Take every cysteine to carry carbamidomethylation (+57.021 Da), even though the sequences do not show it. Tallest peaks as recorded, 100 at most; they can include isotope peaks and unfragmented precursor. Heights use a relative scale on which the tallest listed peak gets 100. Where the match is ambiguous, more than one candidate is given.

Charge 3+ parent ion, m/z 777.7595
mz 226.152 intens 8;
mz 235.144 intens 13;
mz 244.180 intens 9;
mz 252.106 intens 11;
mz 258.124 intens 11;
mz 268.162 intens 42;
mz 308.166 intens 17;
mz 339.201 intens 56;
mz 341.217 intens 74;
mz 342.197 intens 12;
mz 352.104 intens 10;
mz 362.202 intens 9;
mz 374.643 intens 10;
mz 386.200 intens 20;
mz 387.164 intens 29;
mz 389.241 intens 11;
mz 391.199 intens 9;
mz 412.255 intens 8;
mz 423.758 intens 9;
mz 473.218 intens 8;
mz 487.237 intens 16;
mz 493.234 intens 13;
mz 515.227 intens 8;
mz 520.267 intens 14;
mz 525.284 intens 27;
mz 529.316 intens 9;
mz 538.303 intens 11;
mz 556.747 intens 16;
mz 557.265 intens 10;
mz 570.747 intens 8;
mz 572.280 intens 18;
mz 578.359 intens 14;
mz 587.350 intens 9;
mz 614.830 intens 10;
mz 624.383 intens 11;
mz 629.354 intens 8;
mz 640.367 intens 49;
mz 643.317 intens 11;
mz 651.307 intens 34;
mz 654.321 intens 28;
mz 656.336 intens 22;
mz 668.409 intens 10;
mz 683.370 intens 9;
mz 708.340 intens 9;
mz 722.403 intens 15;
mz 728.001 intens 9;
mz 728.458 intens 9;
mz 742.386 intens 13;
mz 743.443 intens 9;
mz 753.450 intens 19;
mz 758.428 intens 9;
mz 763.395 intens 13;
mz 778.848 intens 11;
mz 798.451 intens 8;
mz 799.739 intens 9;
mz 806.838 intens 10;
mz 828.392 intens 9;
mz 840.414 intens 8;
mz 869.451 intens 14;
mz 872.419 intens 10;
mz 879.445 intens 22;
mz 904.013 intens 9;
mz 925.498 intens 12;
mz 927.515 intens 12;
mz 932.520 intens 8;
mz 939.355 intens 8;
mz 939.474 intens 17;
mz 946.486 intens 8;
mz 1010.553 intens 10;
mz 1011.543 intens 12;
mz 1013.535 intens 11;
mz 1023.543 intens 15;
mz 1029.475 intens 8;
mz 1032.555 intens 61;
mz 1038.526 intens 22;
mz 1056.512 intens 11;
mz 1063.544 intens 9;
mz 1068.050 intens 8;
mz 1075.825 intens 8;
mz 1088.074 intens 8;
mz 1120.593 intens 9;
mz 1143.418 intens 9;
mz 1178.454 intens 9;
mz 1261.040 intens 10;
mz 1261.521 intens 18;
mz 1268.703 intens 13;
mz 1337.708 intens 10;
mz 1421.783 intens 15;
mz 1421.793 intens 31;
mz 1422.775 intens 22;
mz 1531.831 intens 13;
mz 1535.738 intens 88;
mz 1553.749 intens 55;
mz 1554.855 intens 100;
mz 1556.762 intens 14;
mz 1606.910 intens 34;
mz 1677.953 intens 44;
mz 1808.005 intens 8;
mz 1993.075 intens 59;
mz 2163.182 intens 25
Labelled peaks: 268.16 [b3], 339.20 [b4], 341.22 [y3], 387.16 [internal-AWE], 412.26 [y4], 525.28 [b5], 640.37 [y6], 654.32 [b6], 753.45 [y7], 904.01 [y17++], 1011.54 [y9], 1023.54 [y19-H2O++], 1032.56 [y19++], 1120.59 [b11], 1421.79 [y13], 1606.91 [y15], 1677.95 [y16], 1993.08 [y18], 2163.18 [y20]
Rank 1: [Delta:H(2)C(2)]-AAVAWEAGKPLSIEEIEVAPPK
How sure: very likely
Runners-up: n/a
Modifications: an acetaldehyde adduct on the N-terminus | Precursor error: +1.9 ppm | Intensity explained: 35% | Protein: Alcohol dehydrogenase class-3 (Adh5, P28474) | Residues: 10-31 | Species: Mus musculus | Observed mass: 2330.257 Da | Stretches of unproven order: A1-A2, G8-K9, P10-L11, S12-I13, E17-V18, P20-K22

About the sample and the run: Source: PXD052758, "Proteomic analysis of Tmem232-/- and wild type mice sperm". Taxonomy: Mus musculus. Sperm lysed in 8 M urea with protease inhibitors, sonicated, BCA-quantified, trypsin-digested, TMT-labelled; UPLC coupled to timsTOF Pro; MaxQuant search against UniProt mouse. Sample details: material: sperm from caudal epididymis; time: 8 weeks old; multiplexed genotypes: Tmem232 knockout and wild type. Digest: trypsin. The spectra were recorded on timsTOF Pro. Charge deconvolution was applied to those fragments whose charge was readable.